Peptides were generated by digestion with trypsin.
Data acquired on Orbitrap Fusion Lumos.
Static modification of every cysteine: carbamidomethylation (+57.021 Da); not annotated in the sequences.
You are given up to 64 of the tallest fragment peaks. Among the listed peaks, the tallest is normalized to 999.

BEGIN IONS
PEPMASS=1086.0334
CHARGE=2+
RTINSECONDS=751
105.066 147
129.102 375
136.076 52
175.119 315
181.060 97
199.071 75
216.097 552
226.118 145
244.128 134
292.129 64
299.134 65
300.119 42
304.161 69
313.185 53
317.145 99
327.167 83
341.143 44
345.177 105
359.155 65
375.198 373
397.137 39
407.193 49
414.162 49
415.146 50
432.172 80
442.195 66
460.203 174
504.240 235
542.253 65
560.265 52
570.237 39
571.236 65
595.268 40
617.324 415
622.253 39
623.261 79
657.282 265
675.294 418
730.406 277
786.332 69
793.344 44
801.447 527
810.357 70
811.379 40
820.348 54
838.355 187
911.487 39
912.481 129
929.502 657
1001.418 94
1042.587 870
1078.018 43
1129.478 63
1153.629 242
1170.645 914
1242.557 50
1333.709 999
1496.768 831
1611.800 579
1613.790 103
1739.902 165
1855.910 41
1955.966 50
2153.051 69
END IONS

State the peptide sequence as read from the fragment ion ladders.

The precursor sits at m/z 1086.0334 with charge 2+, so the neutral mass is 2170.052 Da.

Take water plus a proton (19.018) as the start and read the y series from the C-terminus:
y1 175.119: +156.101 = R
y2 304.161: +129.042 = E
y3 375.198: +71.037 = A
y4 504.240: +129.042 = E
y5 617.324: +113.084 = L/I
y6 730.406: +113.082 = L/I
y7 801.447: +71.041 = A
y8 929.502: +128.055 = Q
y9 1042.587: +113.085 = L/I
y10 1170.645: +128.058 = Q
y11 1333.709: +163.064 = Y
y12 1496.768: +163.059 = Y
y13 1611.800: +115.032 = D
y14 1739.902: +128.102 = K
y16 1955.966: +216.064 = a gap that could be D + T, or E + S
Subtract the last y ion from the whole peptide (MH+): 215.09 = a gap that could be N + T, or Q + S

b-ion series, N-terminus onward, starting at 1.007 (a proton):
b2 216.097: +215.090 = a gap that could be N + T, or Q + S
b3 317.145: +101.048 = T
b4 432.172: +115.027 = D
b5 560.265: +128.093 = K
b6 675.294: +115.029 = D
b7 838.355: +163.061 = Y
b8 1001.418: +163.063 = Y
b9 1129.478: +128.060 = Q
b10 1242.557: +113.079 = L/I

That gives [215.090]TDKDYYQLQALLEAER; these steps do not settle the rest. Any L could be I.

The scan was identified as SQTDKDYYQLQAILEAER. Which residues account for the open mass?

SQ accounts for the 215.090 gap (calc. 215.091).
Its calculated mass is 2170.054 Da, and the precursor gives 2170.052.

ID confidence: 0.99
Peak identities:
y11	1333.709
y10	1170.645
y9	1042.587
y12	1496.768
y8	929.502
y13	1611.800
b2	216.097
y7	801.447
b6	675.294
y5	617.324
y3	375.198
y1	175.119
y6	730.406
b6-H2O	657.282
y10-NH3	1153.629
y4	504.240
b7	838.355
int TDKD	460.203
y14	1739.902
int DK	244.128
y8-NH3	912.481
int TDK	345.177
b3	317.145
b8	1001.418
int TDK-H2O	327.167
b4	432.172
b2-NH3	199.071
a7	810.357
y2	304.161
b3-H2O	299.134
b5-H2O	542.253
int DKD	359.155
int YQ	292.129
b9	1129.478
b7-H2O	820.348
int LQA	313.185
b5	560.265
immonium Y	136.076
b10	1242.557
b4-NH3	415.146
y16	1955.966
b4-H2O	414.162
int KDY	407.193
b3-NH3	300.119
y8-H2O	911.487